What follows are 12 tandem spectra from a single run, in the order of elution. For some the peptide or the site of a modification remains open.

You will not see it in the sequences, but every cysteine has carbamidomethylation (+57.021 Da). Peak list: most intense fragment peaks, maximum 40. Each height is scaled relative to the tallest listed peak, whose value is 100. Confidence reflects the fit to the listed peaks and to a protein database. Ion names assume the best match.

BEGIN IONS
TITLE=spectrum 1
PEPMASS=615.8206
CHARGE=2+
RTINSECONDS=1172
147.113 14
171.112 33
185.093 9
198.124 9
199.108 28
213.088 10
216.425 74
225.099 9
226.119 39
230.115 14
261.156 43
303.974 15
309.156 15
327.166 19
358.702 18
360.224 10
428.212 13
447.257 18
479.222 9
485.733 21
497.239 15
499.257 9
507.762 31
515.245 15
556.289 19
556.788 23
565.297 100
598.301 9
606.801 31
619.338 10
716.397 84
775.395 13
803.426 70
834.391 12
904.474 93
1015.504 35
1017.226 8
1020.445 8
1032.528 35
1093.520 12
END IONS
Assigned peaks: y1 147.11, y2 261.16, y3 360.22, y4 447.26, y6 619.34, y7 716.40, y7++ 358.70, y8 803.43, y9 904.47, y10 1032.53, y11++ 565.30, b2 199.11, b3 327.17, b4 428.21, b5 515.25, y10-NH3 1015.50, y10-H2O++ 507.76, y11-H2O++ 556.29, y11-NH3++ 556.79, b3-H2O 309.16, b5-H2O 497.24, a2 171.11, int. SP 185.09, int. PQ-CO 198.12, int. PQ 226.12, int. QT 230.12
Proposed peptide: TPQTSPTASVNK (prob. 99%)
Monoisotopic mass: 1229.6252 Da
Stretches of unproven order: T7-A8

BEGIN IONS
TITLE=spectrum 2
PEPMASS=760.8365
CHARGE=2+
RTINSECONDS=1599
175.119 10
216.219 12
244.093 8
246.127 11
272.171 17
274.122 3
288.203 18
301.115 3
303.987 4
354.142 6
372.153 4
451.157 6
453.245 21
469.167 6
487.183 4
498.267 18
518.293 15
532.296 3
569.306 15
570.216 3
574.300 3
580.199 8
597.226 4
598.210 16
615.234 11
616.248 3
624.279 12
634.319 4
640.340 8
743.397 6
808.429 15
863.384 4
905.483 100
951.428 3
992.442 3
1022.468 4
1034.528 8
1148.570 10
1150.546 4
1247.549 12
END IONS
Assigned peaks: y1 175.12, y8 863.38, y12 1247.55, y12++ 624.28, b2 274.12, a2 246.13
Proposed peptide: CLPSAEAQSEDSAR (prob. 90%)
Monoisotopic mass: 1519.6573 Da
Stretches of unproven order: C1-L2, P3-E6, A7-A13
Likely interfering peptide: GAGGENEPPAAAPEPR/2 at m/z 760.36, with y2 272.17, b5 372.15, y4 498.27, y5 569.31, b7 615.23, y6 640.34, y8 808.43, y9 905.48, y10 1034.53, y11 1148.57

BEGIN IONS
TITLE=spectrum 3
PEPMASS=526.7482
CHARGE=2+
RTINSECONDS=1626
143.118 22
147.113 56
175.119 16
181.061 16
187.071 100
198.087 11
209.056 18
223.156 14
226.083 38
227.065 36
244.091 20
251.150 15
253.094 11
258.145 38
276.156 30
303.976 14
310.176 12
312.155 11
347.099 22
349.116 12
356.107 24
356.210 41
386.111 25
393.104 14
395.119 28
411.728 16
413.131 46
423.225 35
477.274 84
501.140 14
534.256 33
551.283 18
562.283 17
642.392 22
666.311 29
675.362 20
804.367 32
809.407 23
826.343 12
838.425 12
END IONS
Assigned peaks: y1 147.11, y2 310.18, y6 809.41, b2 244.09, b2-H2O 226.08, b2-NH3 227.07, b3-NH3 356.11
Proposed peptide: DQELEQYK (prob. 60%)

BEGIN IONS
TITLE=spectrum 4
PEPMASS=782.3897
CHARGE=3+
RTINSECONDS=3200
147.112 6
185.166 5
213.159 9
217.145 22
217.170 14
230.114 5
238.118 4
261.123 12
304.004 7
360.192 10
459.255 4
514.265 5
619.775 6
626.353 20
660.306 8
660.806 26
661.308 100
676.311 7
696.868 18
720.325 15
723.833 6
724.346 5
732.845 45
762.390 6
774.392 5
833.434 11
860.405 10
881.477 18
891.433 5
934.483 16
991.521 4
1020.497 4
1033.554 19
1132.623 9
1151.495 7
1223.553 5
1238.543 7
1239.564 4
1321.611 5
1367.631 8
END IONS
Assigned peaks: y1 147.11, y8 762.39, y9 891.43, y10 1020.50, y13 1367.63, y14++ 732.85, y17++ 860.41, b6 626.35, b9 881.48, y14-H2O++ 723.83, y14-NH3++ 724.35
Proposed peptide: KETPAVPSAPPSYEEATSGEGLK (prob. 90%)
Monoisotopic mass: 2344.1434 Da
Stretches of unproven order: K1-V6, P7-A9, P11-Y13, A16-L22
Likely interfering peptide: TAPYVVTGSVDQTVK/2 at m/z 782.91, with y8 833.43, y9 934.48, y10 1033.55, y11 1132.62

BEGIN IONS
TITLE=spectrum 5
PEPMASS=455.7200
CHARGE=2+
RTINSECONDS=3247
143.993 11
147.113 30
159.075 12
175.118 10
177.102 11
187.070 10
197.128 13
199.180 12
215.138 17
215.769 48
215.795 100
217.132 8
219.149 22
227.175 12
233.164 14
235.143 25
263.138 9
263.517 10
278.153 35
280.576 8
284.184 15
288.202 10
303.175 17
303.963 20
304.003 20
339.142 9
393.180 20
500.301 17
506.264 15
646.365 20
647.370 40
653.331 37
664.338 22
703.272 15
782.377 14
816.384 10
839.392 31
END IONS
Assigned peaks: y1 147.11, y2 278.15, y3 393.18, y4 506.26, y5 653.33, y6 782.38, y7 839.39
Proposed peptide: AGEFLDMK (prob. 99%)
Monoisotopic mass: 909.4266 Da
Stretches of unproven order: none

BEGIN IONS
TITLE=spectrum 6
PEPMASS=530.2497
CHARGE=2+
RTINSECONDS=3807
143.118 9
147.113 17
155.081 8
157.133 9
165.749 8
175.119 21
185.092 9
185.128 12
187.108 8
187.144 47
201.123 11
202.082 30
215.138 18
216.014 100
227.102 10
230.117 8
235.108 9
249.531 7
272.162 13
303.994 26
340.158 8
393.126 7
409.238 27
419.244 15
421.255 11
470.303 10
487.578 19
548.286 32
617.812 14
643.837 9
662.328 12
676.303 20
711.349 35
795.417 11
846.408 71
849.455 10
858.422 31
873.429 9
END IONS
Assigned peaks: y1 175.12, y3 419.24, y4 548.29, y5 711.35, y6 858.42, b2 202.08
Proposed peptide: SNFYEIMR (prob. 99%)
Monoisotopic mass: 1058.4855 Da
Stretches of unproven order: S1-N2, I6-M7

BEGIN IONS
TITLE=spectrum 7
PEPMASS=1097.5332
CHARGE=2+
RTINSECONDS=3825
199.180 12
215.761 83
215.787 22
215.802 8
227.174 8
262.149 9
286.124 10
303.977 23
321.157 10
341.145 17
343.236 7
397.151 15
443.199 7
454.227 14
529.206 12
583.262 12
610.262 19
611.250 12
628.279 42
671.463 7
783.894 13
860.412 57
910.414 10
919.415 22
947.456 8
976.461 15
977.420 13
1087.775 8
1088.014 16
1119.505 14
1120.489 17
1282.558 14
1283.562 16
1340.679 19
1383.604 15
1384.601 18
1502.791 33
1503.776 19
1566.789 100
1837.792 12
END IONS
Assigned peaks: y3 343.24, y13 1340.68, y15 1566.79, y15++ 783.89, b5 529.21, b6 628.28, y15-CH4SO 1502.79, b6-H2O 610.26, b6-NH3 611.25, int. GPM 286.12
Proposed peptide: DQGPMVPEPVDQGPM(+15.99)VSAPVK (prob. 60%)

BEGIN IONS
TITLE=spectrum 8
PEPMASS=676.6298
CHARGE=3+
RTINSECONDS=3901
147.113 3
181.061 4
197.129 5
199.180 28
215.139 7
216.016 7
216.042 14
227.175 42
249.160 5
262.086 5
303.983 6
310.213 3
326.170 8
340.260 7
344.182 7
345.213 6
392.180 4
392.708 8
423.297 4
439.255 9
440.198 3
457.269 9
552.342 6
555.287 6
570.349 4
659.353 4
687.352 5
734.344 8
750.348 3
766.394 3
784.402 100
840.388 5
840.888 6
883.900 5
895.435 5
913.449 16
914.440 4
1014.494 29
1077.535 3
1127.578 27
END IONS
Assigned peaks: y11++ 734.34, y13++ 840.39, y14++ 883.90, b2 262.09, y13++ M+1 840.89
Proposed peptide: NM(+15.99)SPDLRQDFNMMEQR (prob. 60%)

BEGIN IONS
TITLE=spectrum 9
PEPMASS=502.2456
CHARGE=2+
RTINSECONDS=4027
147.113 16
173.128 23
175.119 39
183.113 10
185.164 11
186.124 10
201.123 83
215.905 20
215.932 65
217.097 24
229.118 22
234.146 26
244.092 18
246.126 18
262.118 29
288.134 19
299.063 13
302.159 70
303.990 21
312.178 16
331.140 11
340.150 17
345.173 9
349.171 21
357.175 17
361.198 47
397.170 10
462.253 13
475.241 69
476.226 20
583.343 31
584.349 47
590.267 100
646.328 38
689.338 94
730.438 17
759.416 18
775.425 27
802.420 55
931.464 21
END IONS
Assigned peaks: y1 175.12, y2 361.20, y3 476.23, y5 646.33, y6 759.42, b3-H2O 340.15, b4-H2O 397.17
Proposed peptide: EDLGLDWR (prob. 99%)
Monoisotopic mass: 1002.4771 Da
Stretches of unproven order: E1-D2, G4-L5

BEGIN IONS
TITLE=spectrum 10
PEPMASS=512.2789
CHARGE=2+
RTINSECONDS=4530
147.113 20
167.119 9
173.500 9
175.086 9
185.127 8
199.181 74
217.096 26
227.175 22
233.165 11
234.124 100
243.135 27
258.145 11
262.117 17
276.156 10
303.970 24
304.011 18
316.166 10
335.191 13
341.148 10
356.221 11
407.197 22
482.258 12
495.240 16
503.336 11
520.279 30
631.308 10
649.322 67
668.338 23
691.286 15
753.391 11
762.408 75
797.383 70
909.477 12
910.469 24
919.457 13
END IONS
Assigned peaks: y1 147.11, y3 335.19, y4 482.26, y5 668.34, y6 797.38, y7 910.47, b2 227.18, b3 356.22, a2 199.18
Proposed peptide: IIEWFTSK (prob. 99%)
Monoisotopic mass: 1022.5437 Da
Stretches of unproven order: T6-S7
Likely interfering peptide: NFIELMEK/2 at m/z 512.26, with b2 262.12, y2 276.16, y3 407.20, y4 520.28, y5 649.32, y6 762.41, y7 909.48

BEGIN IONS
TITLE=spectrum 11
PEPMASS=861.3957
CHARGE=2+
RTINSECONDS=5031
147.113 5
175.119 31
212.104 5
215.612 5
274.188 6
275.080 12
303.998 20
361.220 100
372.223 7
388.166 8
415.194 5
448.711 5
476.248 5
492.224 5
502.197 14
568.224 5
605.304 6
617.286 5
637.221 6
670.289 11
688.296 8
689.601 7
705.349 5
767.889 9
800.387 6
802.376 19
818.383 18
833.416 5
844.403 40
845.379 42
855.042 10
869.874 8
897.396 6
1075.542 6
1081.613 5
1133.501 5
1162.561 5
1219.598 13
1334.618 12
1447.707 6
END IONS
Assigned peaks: y1 175.12, y4 492.22, y5 605.30, y7 833.42, y9 1075.54, y11 1219.60, y12 1334.62, y13 1447.71, b2 275.08, b3 388.17
Proposed peptide: CNLDGSELEVIDAMR (prob. 99%)
Monoisotopic mass: 1720.7760 Da
Stretches of unproven order: C1-N2, G5-S6, E7-L8, E9-V10, D12-M14

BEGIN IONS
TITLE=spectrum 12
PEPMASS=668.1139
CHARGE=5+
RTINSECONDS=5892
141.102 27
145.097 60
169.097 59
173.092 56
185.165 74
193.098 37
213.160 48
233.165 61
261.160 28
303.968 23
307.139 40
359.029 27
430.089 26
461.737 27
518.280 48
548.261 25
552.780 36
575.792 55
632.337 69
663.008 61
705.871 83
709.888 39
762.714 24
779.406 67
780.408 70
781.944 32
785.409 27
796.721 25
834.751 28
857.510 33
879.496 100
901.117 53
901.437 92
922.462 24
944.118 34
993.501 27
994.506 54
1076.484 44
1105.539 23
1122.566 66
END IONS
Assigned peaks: y6 785.41, y7 922.46, y7++ 461.74, y8++ 518.28, y9++ 575.79, y10++ 632.34, y11++ 705.87, y12++ 779.41, y23+++ 944.12, b2 173.09, a2 145.10
Proposed peptide: ATGGGYESDDVYHNAELFFLDIHNIHVM(+15.99)R (prob. 90%)
Monoisotopic mass: 3335.5306 Da
Stretches of unproven order: A1-T2, G3-Y6, E7-L17, N24-R29

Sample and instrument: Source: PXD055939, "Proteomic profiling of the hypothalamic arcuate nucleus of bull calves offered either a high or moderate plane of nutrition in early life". Species: Bos taurus. Tissue homogenised with beads, protein extracted and digested with the PreOmics iST kit; peptides in 3% acetonitrile/0.1% formic acid analysed by label-free nanoLC-MS/MS on an M-Class UPLC coupled to a Q Exactive HF-X; MaxQuant/Andromeda search. The digestion used trypsin. Fragmentation = HCD.